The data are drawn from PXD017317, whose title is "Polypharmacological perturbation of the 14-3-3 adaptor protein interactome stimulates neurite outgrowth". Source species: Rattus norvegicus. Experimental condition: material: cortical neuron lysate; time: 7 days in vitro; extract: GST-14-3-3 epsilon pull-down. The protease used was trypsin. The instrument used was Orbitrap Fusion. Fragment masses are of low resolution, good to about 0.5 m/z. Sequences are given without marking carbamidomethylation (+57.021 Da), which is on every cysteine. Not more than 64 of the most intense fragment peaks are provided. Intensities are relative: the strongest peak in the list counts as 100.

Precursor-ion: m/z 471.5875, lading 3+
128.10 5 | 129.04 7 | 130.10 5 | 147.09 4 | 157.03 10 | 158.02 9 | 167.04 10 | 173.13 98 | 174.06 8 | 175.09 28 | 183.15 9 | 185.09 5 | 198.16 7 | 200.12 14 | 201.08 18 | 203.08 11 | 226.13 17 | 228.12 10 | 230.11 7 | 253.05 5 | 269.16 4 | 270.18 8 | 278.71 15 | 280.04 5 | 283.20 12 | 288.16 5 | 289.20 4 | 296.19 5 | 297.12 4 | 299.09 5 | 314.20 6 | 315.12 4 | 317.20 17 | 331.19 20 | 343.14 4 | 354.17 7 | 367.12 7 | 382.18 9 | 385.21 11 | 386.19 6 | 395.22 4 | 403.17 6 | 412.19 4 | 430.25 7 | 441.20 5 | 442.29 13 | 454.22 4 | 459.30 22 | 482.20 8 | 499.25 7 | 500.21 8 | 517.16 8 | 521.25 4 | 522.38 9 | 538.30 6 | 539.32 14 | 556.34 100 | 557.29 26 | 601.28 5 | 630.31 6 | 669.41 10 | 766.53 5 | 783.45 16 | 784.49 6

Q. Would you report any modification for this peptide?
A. Negative.

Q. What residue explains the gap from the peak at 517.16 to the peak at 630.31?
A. Taking the difference yields 113.15, in agreement with leucine or isoleucine (L/I), residue mass 113.08.

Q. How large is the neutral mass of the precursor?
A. A neutral mass of 1411.741 Da follows from (m/z − 1.00728) × 3.

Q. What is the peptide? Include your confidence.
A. SLSDNINLPQGVR (0.99)

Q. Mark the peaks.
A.
173.13,a2
175.09,y1
183.15,b2-18
201.08,b2
270.18,b3-18
278.71,y5^2
288.16,b3
314.20,y3-17
331.19,y3
385.21,b4-18
403.17,b4
442.29,y4-17
459.30,y4
499.25,b5-18
500.21,b5-17
517.16,b5
538.30,y5-18
539.32,y5-17
556.34,y5
557.29,y5 M+1
630.31,b6
669.41,y6
783.45,y7
784.49,y7 M+1

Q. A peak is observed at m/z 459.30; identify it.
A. The m/z 459.30 peak is y4, meaning the last 4 residues (QGVR), charge 1+.

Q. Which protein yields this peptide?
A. RCG23159, isoform CRA_a (Dcx, A6KG86), residues 90 to 102.

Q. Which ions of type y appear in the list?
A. y1, y3, y4, y5, y6 and y7.

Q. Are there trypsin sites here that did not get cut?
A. No, none.